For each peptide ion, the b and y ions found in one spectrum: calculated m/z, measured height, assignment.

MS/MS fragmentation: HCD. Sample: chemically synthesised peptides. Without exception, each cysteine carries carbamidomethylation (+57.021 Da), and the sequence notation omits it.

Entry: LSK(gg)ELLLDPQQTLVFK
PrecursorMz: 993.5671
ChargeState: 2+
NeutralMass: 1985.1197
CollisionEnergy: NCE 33
mzs: [147.113,201.123,294.181,393.250,443.261,506.334,572.304,607.381,685.388,690.380,735.440,798.472,911.556,960.551,1026.583,1075.578,1188.662,1301.746,1414.830,1543.873]
intensities: [0.060,0.030,0.190,0.100,0.140,0.060,0.210,0.130,0.260,0.030,0.080,0.210,0.110,1.000,0.090,0.420,0.420,0.320,0.140,0.100]
assignment: ["y1","b2","y2","y3","b3","y4","b4","y5","b5","b11^2+","y6","b6","b7","y8","b8","y9","y10","y11","y12","y13"]

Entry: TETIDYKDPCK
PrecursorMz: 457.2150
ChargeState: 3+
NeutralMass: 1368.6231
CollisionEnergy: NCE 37
mzs: [147.113,231.098,307.143,324.163,332.145,404.196,405.694,463.208,519.223,519.750,647.318,810.381,925.408,1038.492]
intensities: [0.090,0.220,0.280,0.030,0.030,1.000,0.050,0.020,0.170,0.010,0.120,0.090,0.150,0.010]
assignment: ["y1","b2","y2","y5^2+","b3","y3","y6^2+","y7^2+","y4","y8^2+","y5","y6","y7","y8"]

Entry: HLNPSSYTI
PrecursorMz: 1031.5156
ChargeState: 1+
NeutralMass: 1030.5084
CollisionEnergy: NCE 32
mzs: [233.150,251.150,365.193,462.246,483.245,549.278,636.310,667.330,781.373,799.373,900.421]
intensities: [0.100,0.870,1.000,0.040,0.070,0.110,0.170,0.840,0.470,0.280,0.210]
assignment: ["y2","b2","b3","b4","y4","b5","b6","y6","y7","b7","b8"]

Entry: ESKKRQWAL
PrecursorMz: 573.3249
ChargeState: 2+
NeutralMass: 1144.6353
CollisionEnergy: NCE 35
mzs: [132.102,203.139,465.288,472.259,507.778,508.804,517.277,629.373,673.378,757.432,801.473,929.568,1016.600]
intensities: [0.280,0.151,0.409,0.333,0.893,0.677,0.140,0.194,0.559,0.151,1.000,0.365,0.129]
assignment: ["y1","y2","y7^2+","b7^2+","b8^2+","y8^2+","y4","b5","y5","b6","y6","y7","y8"]